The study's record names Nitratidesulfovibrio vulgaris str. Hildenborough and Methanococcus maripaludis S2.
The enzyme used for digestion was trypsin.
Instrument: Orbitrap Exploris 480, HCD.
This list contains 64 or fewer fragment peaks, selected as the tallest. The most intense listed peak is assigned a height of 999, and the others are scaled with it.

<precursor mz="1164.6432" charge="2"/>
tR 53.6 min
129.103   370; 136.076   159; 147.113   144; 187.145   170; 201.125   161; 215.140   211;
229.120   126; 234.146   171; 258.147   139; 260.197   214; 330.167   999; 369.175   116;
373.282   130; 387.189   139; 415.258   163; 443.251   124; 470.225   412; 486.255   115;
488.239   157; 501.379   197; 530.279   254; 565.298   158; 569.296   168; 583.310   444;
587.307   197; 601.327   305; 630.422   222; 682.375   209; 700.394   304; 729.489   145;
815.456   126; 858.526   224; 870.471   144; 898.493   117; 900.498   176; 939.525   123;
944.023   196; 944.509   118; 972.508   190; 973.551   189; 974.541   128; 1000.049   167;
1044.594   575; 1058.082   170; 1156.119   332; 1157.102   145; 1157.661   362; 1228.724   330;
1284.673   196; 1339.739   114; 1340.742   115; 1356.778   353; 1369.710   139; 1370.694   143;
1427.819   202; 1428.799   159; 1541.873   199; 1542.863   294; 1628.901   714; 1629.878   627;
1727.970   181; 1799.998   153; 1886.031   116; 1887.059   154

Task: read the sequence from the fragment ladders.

For precursor m/z 1164.6432 and charge 2+: neutral mass 2327.272 Da.

Start at 19.018 (water plus a proton) and follow the y series from the C-terminus:
y1 147.113: +128.095 = K
y2 260.197: +113.084 = L/I
y3 373.282: +113.085 = L/I
y4 501.379: +128.097 = K
y5 630.422: +129.043 = E
y6 729.489: +99.067 = V
y7 858.526: +129.037 = E
y8 973.551: +115.025 = D
y9 1044.594: +71.043 = A
y10 1157.661: +113.067 = L/I
Between the last y ion and the whole peptide (MH+): 1170.62 = an open gap

b series, read from the N-terminus, beginning at a proton (1.007):
b2 215.140: +214.133 = maybe L/I + T; order not shown
b3 330.167: +115.027 = D
b4 443.251: +113.084 = L/I
b5 530.279: +87.028 = S
b6 601.327: +71.048 = A
b7 700.394: +99.067 = V
b? 972.508: +272.114 = an open gap
b? 1284.673: +312.165 = an open gap

Joining the ladders at b 972.508 and y 1157.661: 199.12 = maybe A + K; order not shown

The steps fix [gap 214.133]DLSAV[gap 272.114][gap 199.12]LADEVEKLLK, where a mass stands for residues that they leave open. Read L as L or I.

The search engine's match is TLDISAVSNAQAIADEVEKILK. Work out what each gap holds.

214.133: TL, 214.132 by calculation
272.114: SNA, 272.112 by calculation
199.12: QA, 199.096 by calculation
Peptide mass: 2327.258 Da (calculated).

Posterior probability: 99%
Fragment annotation:
y1-H2O 129.10
y1 147.11
a2 187.15
internal-IS 201.13
b2 215.14
internal-LD 229.12
internal-EK 258.15
y2 260.20
b3 330.17
y3 373.28
internal-DISA 387.19
a4 415.26
b4 443.25
internal-EVEK 486.26
y4 501.38
b5 530.28
b6-H2O 583.31
b6 601.33
y5 630.42
b7-H2O 682.38
b7 700.39
y6 729.49
y7 858.53
a10 944.51
b10 972.51
y8 973.55
y19^2+ 1000.05
y9 1044.59
prec-NH3^2+ 1156.12
y10 1157.66
y11 1228.72
b13 1284.67
y12-NH3 1339.74
y12-NH3 isotope 1340.74
y12 1356.78
y13 1427.82
y14 1541.87
y15 1628.90
y16 1727.97
y18 1886.03